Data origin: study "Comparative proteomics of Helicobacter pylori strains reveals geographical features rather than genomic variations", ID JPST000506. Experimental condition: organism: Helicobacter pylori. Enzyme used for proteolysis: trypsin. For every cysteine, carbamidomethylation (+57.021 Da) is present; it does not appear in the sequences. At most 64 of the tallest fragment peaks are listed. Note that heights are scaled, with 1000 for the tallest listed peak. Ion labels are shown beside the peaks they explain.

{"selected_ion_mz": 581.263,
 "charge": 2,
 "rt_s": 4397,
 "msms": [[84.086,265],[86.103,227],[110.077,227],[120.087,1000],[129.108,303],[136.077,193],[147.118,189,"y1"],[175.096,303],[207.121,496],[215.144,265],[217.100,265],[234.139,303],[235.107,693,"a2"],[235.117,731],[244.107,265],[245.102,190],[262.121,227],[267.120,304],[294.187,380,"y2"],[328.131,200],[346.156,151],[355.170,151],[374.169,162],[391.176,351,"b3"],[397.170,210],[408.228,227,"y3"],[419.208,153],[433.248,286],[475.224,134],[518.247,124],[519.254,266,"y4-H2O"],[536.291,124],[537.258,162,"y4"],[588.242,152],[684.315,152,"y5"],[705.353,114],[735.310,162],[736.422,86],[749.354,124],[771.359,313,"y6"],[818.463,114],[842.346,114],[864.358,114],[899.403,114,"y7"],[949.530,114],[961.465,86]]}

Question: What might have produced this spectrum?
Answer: DFQSFENFK
ID confidence: secure, 99%

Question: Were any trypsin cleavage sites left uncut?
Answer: The peptide contains none.

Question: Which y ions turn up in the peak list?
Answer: y1, y2, y3, y4, y5, y6 and y7.

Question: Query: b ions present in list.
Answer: b3.